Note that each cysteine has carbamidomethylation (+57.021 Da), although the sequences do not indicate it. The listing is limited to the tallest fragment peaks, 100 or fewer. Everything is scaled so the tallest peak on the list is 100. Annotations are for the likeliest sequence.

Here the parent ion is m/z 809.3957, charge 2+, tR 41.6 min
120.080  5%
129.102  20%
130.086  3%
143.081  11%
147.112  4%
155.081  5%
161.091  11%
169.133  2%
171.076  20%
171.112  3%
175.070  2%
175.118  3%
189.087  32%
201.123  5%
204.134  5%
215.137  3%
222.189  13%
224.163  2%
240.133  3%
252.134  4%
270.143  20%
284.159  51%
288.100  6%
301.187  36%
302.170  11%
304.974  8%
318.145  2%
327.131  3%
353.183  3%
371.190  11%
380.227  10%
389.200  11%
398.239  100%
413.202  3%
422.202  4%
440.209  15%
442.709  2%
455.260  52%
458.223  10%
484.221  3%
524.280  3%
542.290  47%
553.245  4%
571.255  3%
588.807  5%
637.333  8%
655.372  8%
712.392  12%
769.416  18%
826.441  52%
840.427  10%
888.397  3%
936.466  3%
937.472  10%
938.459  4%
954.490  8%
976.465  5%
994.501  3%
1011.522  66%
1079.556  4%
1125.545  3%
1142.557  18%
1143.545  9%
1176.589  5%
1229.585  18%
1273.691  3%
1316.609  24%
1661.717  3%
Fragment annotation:
ion	m/z
y1	147.112
y2	204.134
y3	301.187
y4	398.239
y5	455.260
y6	542.290
y7	655.372
y8	712.392
y9	769.416
y10	826.441
y11	954.490
y12	1011.522
y13	1142.557
y14	1229.585
y15	1316.609
b2	189.087
b3	302.170
b4	389.200
y1-H2O	129.102
y1-NH3	130.086
y4-H2O	380.227
y6-H2O	524.280
y11-NH3	937.472
y12-NH3	994.501
y13-NH3	1125.545
b2-H2O	171.076
b3-H2O	284.159
b4-H2O	371.190
b5-H2O	458.223
b10-H2O	888.397
a2	161.091
int(GP)	155.081
int(GL)	171.112
int(SS)	175.070
int(LS)	201.123
int(TL)	215.137
int(GPP)	252.134
Proposed peptide: STLSSMGQGGGLSGPPGK (99%)
Mods: none; Chemical formula: C66H112N20O25S; Calculated monoisotopic mass: 1616.7828 Da; Precursor mass error: -3.7 ppm; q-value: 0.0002; Precursor neutral mass: 1616.777 Da; Order taken from the database: S1-T2

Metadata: The specimen is from Mus musculus. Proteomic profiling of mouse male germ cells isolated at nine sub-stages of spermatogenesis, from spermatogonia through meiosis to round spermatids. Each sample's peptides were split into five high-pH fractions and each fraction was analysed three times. Conditions of this sample: material: male germ cells; fraction: fraction 4. Proteins were cut into peptides with trypsin. MS/MS on Q Exactive HF, fragmentation by HCD.